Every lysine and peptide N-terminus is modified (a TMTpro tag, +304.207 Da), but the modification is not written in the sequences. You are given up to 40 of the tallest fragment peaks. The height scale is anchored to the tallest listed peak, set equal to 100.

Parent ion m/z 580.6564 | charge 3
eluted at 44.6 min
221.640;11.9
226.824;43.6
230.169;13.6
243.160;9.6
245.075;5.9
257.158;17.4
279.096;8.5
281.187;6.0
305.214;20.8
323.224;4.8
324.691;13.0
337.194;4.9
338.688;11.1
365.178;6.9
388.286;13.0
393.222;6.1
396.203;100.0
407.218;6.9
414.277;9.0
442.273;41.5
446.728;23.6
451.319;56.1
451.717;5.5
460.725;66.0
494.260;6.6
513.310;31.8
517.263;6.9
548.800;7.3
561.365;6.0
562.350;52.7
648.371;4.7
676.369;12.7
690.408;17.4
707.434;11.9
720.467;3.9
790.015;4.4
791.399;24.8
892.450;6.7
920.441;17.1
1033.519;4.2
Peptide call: HAYDELQQK (almost certain, 99%)
Elemental formula: C65[13C]14H124N16[15N]4O23
Calculated mass: 1738.9499 Da
Precursor mass error: -1.5 ppm
Share of listed intensity explained: 76%
Cleavages seen: 7 of 8
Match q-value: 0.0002
Taxon: Bdellovibrio bacteriovorus
Precursor neutral mass: 1738.947 Da
Interpreted peaks: b1++ 221.640, int(DE) 245.075, b2++ 257.158, int(YD) 279.096, tag ion 305.214, b3++ 338.688, b4++ 396.203, a1 414.277, b1 442.273, y1 451.319, b5-H2O++ 451.717, b5++ 460.725, b2 513.310, b6++ 517.263, y2-H2O 561.365, y2-NH3 562.350, a3 648.371, b3 676.369, y3-NH3 690.408, y3 707.434, b4 791.399, a5 892.450, b5 920.441, b6 1033.519

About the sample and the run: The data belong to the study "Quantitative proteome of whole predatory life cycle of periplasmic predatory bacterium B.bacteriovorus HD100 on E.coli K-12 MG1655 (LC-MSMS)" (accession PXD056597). Species: Bdellovibrio bacteriovorus HD100. Experimental condition: strain: HD100 and K-12 MG1655; material: cell pellet; genotype: wild type; medium: Ca/HEPES buffer. Protein cleavage by trypsin. Spectra from Orbitrap Fusion Lumos.